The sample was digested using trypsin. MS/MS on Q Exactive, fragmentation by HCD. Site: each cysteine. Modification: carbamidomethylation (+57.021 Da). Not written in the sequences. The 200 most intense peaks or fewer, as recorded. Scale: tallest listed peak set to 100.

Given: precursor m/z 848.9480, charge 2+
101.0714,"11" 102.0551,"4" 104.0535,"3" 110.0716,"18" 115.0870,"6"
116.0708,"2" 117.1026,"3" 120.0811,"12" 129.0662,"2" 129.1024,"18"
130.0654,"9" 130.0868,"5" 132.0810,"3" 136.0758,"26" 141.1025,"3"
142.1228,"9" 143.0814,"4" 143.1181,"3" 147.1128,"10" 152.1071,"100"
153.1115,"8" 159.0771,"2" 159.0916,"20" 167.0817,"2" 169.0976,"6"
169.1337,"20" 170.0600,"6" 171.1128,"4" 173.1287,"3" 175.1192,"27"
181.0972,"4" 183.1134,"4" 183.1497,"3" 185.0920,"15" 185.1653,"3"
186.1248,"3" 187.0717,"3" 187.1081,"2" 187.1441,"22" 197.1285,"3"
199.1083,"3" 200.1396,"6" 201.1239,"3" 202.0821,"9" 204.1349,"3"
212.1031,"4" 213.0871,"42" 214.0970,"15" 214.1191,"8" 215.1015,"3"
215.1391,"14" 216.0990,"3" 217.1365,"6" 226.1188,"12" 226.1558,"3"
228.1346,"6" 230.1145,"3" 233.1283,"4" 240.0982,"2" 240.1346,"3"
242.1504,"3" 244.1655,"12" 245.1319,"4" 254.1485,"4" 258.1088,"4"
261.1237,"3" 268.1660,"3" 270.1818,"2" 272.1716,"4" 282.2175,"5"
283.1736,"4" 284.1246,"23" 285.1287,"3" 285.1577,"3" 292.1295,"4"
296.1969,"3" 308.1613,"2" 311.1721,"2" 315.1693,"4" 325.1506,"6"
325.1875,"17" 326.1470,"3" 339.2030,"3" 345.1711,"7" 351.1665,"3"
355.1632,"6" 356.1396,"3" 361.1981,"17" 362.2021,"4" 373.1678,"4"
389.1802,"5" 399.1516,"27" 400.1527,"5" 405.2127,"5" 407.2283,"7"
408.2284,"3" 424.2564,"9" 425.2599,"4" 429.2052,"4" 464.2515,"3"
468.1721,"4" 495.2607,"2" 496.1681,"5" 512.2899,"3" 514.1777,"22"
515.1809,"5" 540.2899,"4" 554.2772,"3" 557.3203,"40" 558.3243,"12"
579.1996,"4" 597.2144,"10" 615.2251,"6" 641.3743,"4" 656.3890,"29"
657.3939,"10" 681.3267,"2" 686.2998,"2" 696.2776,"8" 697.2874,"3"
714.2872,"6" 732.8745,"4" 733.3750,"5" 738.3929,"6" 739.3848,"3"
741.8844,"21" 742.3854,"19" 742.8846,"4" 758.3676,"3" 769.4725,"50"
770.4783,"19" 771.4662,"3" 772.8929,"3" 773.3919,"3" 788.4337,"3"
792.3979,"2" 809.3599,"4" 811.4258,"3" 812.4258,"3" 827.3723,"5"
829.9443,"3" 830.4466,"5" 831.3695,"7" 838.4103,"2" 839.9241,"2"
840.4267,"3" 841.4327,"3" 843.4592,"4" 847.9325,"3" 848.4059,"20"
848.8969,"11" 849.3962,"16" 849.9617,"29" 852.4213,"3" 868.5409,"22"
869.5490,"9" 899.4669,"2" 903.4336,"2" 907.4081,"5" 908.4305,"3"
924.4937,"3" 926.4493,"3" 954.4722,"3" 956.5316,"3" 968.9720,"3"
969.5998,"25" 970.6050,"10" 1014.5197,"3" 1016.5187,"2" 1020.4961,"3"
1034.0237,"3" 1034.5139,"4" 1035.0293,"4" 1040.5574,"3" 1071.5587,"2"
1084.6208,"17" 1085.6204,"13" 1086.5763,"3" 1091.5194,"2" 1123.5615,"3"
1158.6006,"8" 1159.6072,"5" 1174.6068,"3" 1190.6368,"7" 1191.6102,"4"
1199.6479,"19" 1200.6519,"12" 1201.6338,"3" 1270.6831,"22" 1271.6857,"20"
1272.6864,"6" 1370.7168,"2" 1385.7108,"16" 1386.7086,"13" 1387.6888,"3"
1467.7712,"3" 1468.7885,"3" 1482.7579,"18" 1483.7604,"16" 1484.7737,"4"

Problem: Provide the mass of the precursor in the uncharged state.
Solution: The value is 1695.881 Da, the product of (m/z − 1.00728) and 2.

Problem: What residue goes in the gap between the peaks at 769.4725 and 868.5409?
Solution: The difference is 99.0684, which corresponds to valine (V), residue mass 99.0684.

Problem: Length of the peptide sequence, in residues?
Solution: A total of 14 residues.

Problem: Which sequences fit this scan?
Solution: LTPDADDTVLVK[Crotonyl]WR
Estimated confidence: 0.99

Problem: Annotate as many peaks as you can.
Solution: [(159.0916, "imm(W)"), (175.1192, "y(1)"), (187.1441, "a(2)"), (197.1285, "b(2)-18"), (215.1391, "b(2)"), (284.1246, "internal PDA"), (285.1287, "internal PDA M+1"), (361.1981, "y(2)"), (362.2021, "y(2) M+1"), (399.1516, "internal PDAD"), (400.1527, "internal PDAD M+1"), (514.1777, "internal PDADD"), (515.1809, "internal PDADD M+1"), (540.2899, "y(3)-17"), (557.3203, "y(3)"), (558.3243, "y(3) M+1"), (615.2251, "internal PDADDT"), (656.3890, "y(4)"), (657.3939, "y(4) M+1"), (732.8745, "y(12)-18^2+"), (733.3750, "y(12)-17^2+"), (741.8844, "y(12)^2+"), (742.3854, "y(12)^2+ M+1"), (742.8846, "y(12)^2+ M+2"), (769.4725, "y(5)"), (770.4783, "y(5) M+1"), (868.5409, "y(6)"), (869.5490, "y(6) M+1"), (1084.6208, "y(8)"), (1085.6204, "y(8) M+1"), (1199.6479, "y(9)"), (1200.6519, "y(9) M+1"), (1270.6831, "y(10)"), (1271.6857, "y(10) M+1"), (1272.6864, "y(10) M+2"), (1385.7108, "y(11)"), (1386.7086, "y(11) M+1"), (1482.7579, "y(12)"), (1483.7604, "y(12) M+1"), (1484.7737, "y(12) M+2")]